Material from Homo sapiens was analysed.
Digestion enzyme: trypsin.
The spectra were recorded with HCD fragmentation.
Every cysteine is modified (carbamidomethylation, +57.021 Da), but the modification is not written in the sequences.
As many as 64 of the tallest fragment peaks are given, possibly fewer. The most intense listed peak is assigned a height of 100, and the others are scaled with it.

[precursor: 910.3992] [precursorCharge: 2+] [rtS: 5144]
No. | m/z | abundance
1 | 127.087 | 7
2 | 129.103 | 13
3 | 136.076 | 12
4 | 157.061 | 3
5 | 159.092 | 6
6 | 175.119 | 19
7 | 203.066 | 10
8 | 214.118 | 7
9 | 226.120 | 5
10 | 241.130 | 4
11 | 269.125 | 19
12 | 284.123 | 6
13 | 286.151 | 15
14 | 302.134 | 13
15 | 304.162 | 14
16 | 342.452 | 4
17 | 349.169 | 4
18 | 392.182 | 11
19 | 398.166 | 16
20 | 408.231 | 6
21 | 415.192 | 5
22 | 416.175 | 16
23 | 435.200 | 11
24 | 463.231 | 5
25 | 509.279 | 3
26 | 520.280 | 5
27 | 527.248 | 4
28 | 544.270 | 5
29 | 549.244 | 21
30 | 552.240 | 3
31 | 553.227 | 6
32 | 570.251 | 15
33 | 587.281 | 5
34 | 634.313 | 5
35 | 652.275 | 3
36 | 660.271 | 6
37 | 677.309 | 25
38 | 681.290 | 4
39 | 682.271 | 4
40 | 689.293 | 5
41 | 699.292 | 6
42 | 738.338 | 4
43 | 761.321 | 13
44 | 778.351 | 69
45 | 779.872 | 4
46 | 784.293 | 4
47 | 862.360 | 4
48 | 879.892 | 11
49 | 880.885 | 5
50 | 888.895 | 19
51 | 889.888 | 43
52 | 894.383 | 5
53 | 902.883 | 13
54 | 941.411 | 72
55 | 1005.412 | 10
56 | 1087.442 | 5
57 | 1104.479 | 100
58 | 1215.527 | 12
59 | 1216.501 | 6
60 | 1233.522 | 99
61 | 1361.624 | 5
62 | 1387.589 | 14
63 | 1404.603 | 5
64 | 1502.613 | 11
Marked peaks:
  175.12 y1 +R
  304.16 y2 +E
  435.20 y3 +M
  549.24 y4 +N
  677.31 y5 +Q
  778.35 y6 +T
  941.41 y7 +Y
  1104.48 y8 +Y
  1233.52 y9 +E
  203.07 b2 +SD
  302.13 b3 +V
  416.18 b4 +N
  587.28 b5 +K[Carbamyl]
  286.15 y2-18
  660.27 y5-17
  761.32 y6-17
  1087.44 y8-17
  1216.50 y9-17
  1387.59 y10-17
  284.12 b3-18
  398.17 b4-18
  570.25 b5-17
  699.29 b6-17
  862.36 b7-17
  214.12 internal VN
  415.19 internal NK[Carbamyl]E
  136.08 Y immonium
Likeliest peptide: SDVNK[Carbamyl]EYYTQNMER, probability 0.90; else [Carbamyl]-SDVNKEYYTQNMER, probability 0.05
The fragments leave the site open.
PTMs: carbamylation on K5
Chemical formula: C75H114N22O29S
Calculated monoisotopic mass: 1818.7843 Da
Matched intensity: 68%
Backbone bonds with an ion: 12 of 13
From protein: Pre-mRNA-splicing factor RBM22 (RBM22, Q9NW64)
Taxon: Homo sapiens
Observed mass: 1818.784 Da
Order not shown by the fragments: S1-D2